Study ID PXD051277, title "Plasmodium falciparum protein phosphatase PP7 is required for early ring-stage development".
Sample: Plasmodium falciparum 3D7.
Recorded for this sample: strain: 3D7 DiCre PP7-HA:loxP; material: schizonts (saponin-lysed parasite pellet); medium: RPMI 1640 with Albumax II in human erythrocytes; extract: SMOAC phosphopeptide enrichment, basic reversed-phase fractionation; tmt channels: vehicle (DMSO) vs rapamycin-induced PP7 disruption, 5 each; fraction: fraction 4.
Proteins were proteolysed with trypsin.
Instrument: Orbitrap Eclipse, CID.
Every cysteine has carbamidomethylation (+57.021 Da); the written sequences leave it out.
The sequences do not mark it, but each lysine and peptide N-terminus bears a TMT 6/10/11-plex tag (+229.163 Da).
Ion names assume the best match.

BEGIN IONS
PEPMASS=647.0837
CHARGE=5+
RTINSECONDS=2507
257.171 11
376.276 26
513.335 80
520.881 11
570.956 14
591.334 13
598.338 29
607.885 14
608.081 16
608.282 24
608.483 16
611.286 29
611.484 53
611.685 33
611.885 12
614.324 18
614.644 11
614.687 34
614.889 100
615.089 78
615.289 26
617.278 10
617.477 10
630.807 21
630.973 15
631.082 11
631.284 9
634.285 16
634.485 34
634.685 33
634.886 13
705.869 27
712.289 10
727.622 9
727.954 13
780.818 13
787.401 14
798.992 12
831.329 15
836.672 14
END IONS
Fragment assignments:
376.276	y(1)
513.335	y(2)
257.171	y(2)^2+
591.334	y(8)^2+
705.869	y(10)^2+
787.401	y(11)^2+
570.956	y(12)^3+
712.289	b(10)-H3PO4^2+
780.818	b(11)-H3PO4^2+
634.285	prec-CH4SO^5+
634.485	prec-CH4SO^5+ isotope
634.685	prec-CH4SO^5+ 2nd isotope
634.886	prec-CH4SO^5+ 3rd isotope
Proposed peptide: M[Oxidation]CEHNGHQS[Phospho]DHYNDNNVNNIHK
ID confidence: high
Other candidates: none close
Formula: C123[13C]8H198N41[15N]2O47PS2 | Calculated mass: 3230.3813 Da | Bond coverage: 6 of 21 | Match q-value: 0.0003 | Species: Plasmodium falciparum | Observed mass: 3230.382 Da